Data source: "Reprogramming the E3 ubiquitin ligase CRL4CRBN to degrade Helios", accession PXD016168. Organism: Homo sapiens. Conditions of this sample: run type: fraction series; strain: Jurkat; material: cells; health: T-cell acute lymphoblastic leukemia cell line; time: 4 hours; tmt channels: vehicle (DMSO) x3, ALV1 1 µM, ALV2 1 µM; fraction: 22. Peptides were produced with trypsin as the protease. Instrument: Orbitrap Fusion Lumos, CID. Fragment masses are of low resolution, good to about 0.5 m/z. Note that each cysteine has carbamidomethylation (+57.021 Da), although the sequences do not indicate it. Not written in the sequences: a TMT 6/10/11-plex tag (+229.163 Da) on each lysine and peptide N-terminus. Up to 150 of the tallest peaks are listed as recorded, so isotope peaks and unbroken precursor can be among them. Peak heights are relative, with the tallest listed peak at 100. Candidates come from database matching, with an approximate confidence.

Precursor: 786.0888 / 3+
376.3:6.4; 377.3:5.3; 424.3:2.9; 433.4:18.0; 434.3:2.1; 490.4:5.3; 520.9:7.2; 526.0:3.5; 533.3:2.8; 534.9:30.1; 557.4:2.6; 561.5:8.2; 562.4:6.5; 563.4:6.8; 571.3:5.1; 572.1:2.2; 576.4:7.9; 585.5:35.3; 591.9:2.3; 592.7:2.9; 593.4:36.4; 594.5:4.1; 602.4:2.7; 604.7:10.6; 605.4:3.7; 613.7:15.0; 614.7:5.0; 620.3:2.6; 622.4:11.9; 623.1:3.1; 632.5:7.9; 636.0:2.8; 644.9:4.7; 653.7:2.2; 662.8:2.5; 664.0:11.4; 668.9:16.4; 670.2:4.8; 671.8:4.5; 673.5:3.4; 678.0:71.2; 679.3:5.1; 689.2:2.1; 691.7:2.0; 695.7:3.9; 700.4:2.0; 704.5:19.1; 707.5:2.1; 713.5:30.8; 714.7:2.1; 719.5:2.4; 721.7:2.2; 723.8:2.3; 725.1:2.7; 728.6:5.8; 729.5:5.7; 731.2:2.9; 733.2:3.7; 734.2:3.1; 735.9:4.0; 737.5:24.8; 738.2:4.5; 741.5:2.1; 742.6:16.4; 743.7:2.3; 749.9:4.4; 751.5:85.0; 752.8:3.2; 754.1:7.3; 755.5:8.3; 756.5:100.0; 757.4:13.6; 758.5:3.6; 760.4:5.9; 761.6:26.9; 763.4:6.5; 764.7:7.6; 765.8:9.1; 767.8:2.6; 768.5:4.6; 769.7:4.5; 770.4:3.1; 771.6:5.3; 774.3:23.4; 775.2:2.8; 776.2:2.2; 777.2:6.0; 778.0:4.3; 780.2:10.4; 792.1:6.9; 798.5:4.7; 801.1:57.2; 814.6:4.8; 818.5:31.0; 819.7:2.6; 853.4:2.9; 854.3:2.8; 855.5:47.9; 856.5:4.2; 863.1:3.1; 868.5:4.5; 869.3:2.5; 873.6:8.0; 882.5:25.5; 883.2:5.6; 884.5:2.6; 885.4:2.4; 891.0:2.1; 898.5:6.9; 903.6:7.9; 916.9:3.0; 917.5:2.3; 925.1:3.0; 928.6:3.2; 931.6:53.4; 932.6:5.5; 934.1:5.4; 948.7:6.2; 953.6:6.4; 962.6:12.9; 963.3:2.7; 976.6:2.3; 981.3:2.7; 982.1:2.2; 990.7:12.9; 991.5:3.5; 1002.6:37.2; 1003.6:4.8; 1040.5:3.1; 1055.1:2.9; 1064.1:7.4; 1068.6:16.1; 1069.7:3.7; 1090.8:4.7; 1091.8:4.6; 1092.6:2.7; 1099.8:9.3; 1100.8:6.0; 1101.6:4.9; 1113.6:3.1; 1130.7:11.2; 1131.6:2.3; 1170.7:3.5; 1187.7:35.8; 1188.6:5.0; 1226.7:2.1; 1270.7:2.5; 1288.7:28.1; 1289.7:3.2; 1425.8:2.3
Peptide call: FIAAEGIHTGQFVYCGK (0.99)
PTMs: only the fixed ones
Elemental formula: C103[13C]8H168N24[15N]2O28S
Theoretical neutral mass: 2355.2451 Da
Matched intensity: 65%
Backbone bonds with an ion: 15 of 16
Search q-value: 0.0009
Cleavage: one end was not made by the enzyme
Order taken from the database: E5-G6
Peak labels: y1 at 376.3, y2 at 433.4, y3 at 593.4, y4 at 756.5, y5 at 855.5, y6 at 1002.6, y7 at 1130.7, y8 at 1187.7, y9 at 1288.7, y10 at 1425.8, y10(2+) at 713.5, y16(2+) at 990.7, b2 at 490.4, b3 at 561.5, b4 at 632.5, b6 at 818.5, b7 at 931.6, b8 at 1068.6, b8(2+) at 534.9, b9(2+) at 585.5, b10 at 1226.7, b10(2+) at 613.7, b11(2+) at 678.0, b12(2+) at 751.5, b13(2+) at 801.1, b14(2+) at 882.5, b15(2+) at 962.6, y10-H2O(2+) at 704.5, b11-H2O(2+) at 668.9, b12-H2O(2+) at 742.6, b5 or y11-NH3(2+) at 761.6, parent-H2O(3+) at 780.2, y2 isotope at 434.3, y4 isotope at 757.4, b6 isotope at 819.7, y5 isotope at 856.5, b7 isotope at 932.6, y6 isotope at 1003.6, b8 isotope at 1069.7, y7 isotope at 1131.6, y8 isotope at 1188.6, y9 isotope at 1289.7